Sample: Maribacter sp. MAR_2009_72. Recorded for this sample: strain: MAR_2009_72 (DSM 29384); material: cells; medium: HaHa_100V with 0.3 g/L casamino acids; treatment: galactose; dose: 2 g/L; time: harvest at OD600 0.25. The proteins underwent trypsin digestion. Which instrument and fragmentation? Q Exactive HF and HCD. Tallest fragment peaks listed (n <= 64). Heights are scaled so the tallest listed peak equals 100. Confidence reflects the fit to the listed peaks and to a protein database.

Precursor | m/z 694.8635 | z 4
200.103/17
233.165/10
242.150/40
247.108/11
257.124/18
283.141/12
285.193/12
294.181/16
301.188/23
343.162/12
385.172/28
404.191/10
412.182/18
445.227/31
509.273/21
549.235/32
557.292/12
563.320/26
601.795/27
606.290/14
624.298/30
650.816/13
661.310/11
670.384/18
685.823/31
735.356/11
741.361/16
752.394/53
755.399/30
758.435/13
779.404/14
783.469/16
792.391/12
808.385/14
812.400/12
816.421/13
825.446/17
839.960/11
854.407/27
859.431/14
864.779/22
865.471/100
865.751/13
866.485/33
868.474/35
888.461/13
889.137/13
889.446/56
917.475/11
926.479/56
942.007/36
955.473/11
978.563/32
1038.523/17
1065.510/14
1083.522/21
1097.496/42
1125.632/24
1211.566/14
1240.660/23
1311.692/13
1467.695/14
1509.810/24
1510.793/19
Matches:
#1 LAGAQFLSHPSGTPTADFIIKDNTFK (99%)
Modifications: none
Elemental formula: C127H194N32O38
Theoretical neutral mass: 2775.4232 Da
Error: +0.6 ppm
Explained intensity: 47%
Precursor neutral mass: 2775.425 Da
Order taken from the database: A4-Q5, F6-L7, S8-H9, P10-T13, P14-T15, N23-T24, F25-K26
Matched peaks:
200.103/17 internal AQ
233.165/10 n/a
242.150/40 b3
247.108/11 n/a
257.124/18 internal GAQ
283.141/12 n/a
285.193/12 n/a
294.181/16 y2
301.188/23 n/a
343.162/12 internal PSGT
385.172/28 internal PTAD
404.191/10 internal GAQF
412.182/18 n/a
445.227/31 n/a
509.273/21 y4
549.235/32 n/a
557.292/12 n/a
563.320/26 y9++
601.795/27 n/a
606.290/14 y5-H2O
624.298/30 y5
650.816/13 n/a
661.310/11 n/a
670.384/18 n/a
685.823/31 n/a
735.356/11 n/a
741.361/16 n/a
752.394/53 y6
755.399/30 y13++
758.435/13 n/a
779.404/14 y21+++
783.469/16 n/a
792.391/12 n/a
808.385/14 n/a
812.400/12 n/a
816.421/13 n/a
825.446/17 n/a
839.960/11 n/a
854.407/27 n/a
859.431/14 n/a
864.779/22 y24+++
865.471/100 y7
865.751/13 n/a
866.485/33 n/a
868.474/35 n/a
888.461/13 y25+++
889.137/13 n/a
889.446/56 n/a
917.475/11 y17-H2O++
926.479/56 y17++
942.007/36 n/a
955.473/11 n/a
978.563/32 y8
1038.523/17 y19++
1065.510/14 n/a
1083.522/21 n/a
1097.496/42 n/a
1125.632/24 y9
1211.566/14 n/a
1240.660/23 y10
1311.692/13 y11
1467.695/14 n/a
1509.810/24 y13
1510.793/19 n/a